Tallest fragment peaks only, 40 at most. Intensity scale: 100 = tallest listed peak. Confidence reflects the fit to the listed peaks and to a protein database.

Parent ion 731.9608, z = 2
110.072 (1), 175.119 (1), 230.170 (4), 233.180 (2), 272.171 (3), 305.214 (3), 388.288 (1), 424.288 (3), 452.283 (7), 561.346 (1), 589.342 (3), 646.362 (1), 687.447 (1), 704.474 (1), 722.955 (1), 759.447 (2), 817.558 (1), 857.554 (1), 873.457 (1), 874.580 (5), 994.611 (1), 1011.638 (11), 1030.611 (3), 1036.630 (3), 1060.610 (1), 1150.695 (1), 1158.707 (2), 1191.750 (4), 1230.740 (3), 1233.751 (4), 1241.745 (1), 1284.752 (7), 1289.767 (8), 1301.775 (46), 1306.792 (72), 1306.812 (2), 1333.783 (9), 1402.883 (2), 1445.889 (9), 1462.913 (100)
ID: [+304.2071]-FHGLK[+304.2071]PR (confidence 90%)
Mods: a TMTpro tag on the N-terminus and a TMTpro tag on K5
Molecular formula: C56[13C]14H113N15[15N]4O14
Mass error: +0.3 ppm
Intensity explained: 46%
Bonds covered: 6 of 6
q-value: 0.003
Protein match: EH domain-containing protein 2 (EHD2, A0A9F2MZI5)
Position in protein: 369-375
Protein's organism: Python bivittatus
Annotated peaks: y1 +R 175.12, y2 +P 272.17, y3 +K[+304.2071] 704.47, y4 +L 817.56, y5 +G 874.58, y6 +H 1011.64, b1 +[+304.2071]-F 452.28, b2 +H 589.34, b3 +G 646.36, b4 +L 759.45, b5 +K[+304.2071] 1191.75, y3-17 687.45, y5-17 857.55, y6-17 994.61, a1 424.29, a2 561.35, p-18^2 722.96, p 1462.91, imm H 110.07, whole tag 305.21

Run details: Sample: Python bivittatus. Sample details: material: heart ventricle tissue; mixed: pooled feeding timepoints (TMT multiplex). Enzyme: trypsin. Analysis was carried out on Q Exactive HF-X. The software merged each recognised isotope cluster into one peak at charge 1.